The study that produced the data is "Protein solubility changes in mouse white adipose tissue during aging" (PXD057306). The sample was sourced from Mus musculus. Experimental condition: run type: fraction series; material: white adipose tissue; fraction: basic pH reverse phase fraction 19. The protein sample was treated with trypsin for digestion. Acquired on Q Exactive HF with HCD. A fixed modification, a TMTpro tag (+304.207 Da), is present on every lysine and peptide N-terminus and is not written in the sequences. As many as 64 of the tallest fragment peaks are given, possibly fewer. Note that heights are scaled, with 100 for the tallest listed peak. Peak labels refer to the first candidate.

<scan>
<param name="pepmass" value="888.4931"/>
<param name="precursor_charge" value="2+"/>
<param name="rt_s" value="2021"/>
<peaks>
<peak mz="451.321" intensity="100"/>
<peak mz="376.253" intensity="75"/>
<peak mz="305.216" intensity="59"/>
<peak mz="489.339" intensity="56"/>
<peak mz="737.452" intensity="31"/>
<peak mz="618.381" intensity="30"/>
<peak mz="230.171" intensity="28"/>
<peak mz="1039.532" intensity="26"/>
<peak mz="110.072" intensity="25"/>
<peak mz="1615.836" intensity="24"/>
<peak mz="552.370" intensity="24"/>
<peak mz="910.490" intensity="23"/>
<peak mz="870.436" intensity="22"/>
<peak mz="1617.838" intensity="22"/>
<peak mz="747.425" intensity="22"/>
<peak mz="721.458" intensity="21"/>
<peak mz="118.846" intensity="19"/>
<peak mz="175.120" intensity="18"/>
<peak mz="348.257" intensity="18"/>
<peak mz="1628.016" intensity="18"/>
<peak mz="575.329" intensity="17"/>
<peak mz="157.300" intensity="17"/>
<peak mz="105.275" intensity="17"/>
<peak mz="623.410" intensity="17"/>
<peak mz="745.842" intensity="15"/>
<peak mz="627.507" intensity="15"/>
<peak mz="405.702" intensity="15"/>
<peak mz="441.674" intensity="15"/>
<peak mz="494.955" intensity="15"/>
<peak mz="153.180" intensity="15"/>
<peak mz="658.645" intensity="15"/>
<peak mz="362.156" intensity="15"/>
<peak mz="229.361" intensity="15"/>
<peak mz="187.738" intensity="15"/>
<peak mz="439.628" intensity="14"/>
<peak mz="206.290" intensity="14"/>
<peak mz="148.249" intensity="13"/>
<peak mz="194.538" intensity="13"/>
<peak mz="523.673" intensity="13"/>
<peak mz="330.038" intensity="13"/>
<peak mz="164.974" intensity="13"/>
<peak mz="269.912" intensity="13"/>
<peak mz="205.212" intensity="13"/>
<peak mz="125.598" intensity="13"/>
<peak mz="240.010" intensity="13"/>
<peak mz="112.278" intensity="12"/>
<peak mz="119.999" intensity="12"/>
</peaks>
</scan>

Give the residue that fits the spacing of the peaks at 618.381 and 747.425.
gap=129.044; residue=glutamate (E); residue mass=129.043

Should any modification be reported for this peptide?
No, there is none to report.

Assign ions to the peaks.
ion	m/z
cleaved tag	305.216
a1	348.257
b1	376.253
y1	451.321
b2	489.339
y2	552.370
b3	618.381
y3	623.410
y4	737.452
b4	747.425
b5	910.490
b6	1039.532

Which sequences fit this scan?
ALEEYENATK (confidence 0.99)

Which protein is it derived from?
Intraflagellar transport protein 56 (Ift56, Q8BS45), residues 76 to 85.

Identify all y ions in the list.
y1, y2, y3 and y4.

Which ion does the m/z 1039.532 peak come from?
At m/z 1039.532 the ion is b6, which denotes the first 6 residues (ALEEYE), charge 1+.

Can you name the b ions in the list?
b1, b2, b3, b4, b5 and b6.